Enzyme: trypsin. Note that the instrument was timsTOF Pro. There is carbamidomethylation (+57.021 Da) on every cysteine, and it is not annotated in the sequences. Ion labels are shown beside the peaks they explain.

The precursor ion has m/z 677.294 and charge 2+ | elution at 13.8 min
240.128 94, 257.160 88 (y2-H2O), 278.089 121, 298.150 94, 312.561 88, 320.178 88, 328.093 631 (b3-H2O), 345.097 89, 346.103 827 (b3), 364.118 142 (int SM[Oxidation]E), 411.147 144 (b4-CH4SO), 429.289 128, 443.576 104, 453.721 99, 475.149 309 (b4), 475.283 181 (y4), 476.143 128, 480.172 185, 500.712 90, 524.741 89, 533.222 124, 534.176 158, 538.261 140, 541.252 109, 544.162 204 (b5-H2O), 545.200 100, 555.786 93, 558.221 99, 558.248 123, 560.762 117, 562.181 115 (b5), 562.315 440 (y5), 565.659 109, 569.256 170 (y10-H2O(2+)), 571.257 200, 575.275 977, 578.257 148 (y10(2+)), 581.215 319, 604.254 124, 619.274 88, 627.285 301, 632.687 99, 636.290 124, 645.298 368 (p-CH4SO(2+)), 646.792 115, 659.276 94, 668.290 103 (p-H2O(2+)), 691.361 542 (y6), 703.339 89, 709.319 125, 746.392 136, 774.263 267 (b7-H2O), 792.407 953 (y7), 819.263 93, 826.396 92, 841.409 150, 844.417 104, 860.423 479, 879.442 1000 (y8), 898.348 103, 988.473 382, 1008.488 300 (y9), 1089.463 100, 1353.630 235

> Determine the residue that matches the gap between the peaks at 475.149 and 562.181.
A residue mass of 87.032, that of serine (S), matches the observed gap of 87.032.

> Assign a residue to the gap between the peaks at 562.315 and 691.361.
Between the peaks lies a gap of 129.046, matching glutamate (E), for which the residue mass is 129.043.

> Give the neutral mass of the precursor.
Computed: 1352.573 Da. Method: (m/z − 1.00728) × 2.

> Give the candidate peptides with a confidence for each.
[Gln->pyro-Glu]-QSM[Oxidation]ESTESTVQK 0.99